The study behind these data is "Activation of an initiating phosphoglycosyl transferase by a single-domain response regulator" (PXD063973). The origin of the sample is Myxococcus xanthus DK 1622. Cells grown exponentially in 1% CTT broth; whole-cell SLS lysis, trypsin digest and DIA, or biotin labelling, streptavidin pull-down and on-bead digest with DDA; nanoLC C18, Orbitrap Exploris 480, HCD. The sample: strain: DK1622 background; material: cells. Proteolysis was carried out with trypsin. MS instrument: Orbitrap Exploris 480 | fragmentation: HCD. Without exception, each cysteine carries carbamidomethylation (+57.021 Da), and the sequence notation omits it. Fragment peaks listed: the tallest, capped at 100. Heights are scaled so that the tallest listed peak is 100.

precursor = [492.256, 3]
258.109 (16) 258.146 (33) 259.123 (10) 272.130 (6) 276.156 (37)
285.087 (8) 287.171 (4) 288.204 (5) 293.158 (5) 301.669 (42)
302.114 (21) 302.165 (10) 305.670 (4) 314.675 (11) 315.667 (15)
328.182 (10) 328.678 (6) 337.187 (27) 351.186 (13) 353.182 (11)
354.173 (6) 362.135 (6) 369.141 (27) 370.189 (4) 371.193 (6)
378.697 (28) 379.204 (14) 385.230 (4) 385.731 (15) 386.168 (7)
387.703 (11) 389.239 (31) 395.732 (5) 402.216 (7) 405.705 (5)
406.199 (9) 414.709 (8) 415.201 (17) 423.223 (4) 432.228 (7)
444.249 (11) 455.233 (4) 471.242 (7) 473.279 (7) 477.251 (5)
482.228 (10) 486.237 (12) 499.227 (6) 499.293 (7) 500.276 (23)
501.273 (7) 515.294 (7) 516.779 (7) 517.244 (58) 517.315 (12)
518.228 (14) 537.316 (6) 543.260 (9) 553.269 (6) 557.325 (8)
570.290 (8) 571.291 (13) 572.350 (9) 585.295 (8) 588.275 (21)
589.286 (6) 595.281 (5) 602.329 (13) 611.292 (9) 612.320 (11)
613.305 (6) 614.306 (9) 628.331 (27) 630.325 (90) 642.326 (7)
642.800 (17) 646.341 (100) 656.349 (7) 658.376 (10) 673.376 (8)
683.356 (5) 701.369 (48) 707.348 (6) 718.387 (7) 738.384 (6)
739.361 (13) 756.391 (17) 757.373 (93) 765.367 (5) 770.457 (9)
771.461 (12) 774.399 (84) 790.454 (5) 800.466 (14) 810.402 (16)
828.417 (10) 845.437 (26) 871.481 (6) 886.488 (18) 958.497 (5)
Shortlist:
  SKWDLAQEQLEK (confidence 99%)
Chemical formula: C65H103N17O22
Protein match: Tetratricopeptide repeat protein (MXAN_5319, Q1D1K3)
Taxon: Myxococcus xanthus
Precursor neutral mass: 1473.746 Da
Annotated peaks:
y2: 276.156
y3: 389.239
y5: 646.341
y6: 774.399
y6 2+: 387.703
y7: 845.437
y7 2+: 423.223
b3: 402.216
b4: 517.244
b4 2+: 259.123
b5: 630.325
b5 2+: 315.667
b6: 701.369
b6 2+: 351.186
y2-H2O: 258.146
y4-H2O: 499.293
y4-NH3: 500.276
y5-H2O: 628.331
y6-H2O: 756.391
y6-NH3: 757.373
y6-H2O 2+: 378.697
y7-NH3: 828.417
y7-NH3 2+: 414.709
b4-H2O: 499.227
b5-H2O: 612.320
b5-NH3: 613.305
b6-H2O: 683.356
a5: 602.329
int. QE: 258.109
int. WD: 302.114
int. EQL-H2O: 353.182
int. EQL: 371.193
int. QEQ: 386.168
int. WDL: 415.201
int. WDLA: 486.237